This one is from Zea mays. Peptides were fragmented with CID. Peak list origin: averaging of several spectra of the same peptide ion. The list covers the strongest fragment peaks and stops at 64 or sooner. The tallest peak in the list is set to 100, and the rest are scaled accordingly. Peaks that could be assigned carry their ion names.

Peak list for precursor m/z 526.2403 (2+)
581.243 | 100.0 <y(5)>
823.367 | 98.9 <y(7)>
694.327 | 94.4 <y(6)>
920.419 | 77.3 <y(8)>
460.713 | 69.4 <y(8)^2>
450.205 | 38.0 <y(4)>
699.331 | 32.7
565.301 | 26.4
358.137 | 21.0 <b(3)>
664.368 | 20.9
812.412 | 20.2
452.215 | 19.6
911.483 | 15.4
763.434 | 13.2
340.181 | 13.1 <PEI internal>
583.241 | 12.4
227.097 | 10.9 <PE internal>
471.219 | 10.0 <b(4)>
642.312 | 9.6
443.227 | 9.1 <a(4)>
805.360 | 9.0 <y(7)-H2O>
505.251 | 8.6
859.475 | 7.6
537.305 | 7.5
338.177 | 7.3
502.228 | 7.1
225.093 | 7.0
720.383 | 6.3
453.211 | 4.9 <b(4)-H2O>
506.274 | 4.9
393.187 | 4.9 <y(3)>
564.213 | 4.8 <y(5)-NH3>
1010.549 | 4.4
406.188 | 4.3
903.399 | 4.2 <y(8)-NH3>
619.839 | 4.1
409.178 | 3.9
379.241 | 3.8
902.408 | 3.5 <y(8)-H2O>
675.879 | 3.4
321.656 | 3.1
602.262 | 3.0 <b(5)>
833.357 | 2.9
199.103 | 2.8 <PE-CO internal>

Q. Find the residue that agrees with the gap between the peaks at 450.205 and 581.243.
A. The interval measures 131.038 and matches methionine (M), residue mass 131.040.

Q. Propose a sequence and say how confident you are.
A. MPEIMGSMR (very strong)